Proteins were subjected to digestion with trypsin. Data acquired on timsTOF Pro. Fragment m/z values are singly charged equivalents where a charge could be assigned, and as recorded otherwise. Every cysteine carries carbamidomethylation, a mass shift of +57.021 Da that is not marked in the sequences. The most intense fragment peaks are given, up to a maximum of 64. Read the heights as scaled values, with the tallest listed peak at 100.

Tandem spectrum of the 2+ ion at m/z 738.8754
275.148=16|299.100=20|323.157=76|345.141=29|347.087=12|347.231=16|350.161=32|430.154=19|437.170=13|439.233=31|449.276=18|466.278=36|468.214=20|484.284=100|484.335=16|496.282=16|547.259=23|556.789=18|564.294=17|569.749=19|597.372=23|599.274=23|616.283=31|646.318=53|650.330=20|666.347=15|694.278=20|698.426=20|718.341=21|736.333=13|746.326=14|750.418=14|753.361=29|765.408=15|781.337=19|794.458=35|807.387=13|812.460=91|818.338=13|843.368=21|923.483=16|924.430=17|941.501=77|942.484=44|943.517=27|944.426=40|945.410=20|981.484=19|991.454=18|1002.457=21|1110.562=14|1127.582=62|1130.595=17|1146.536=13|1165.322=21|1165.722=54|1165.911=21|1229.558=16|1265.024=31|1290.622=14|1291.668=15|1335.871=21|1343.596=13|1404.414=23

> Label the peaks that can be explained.
347.231 y3 +SLK
484.284 y4 +H
597.372 y5 +L
698.426 y6 +T
812.460 y7 +N
941.501 y8 +E
1127.582 y9 +W
564.294 y9^2+
466.278 y4-H2O
794.458 y7-H2O
923.483 y8-H2O
1110.562 y9-NH3
345.141 internal ENT

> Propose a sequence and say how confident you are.
SVYWENTLHSLK - very strong, 99%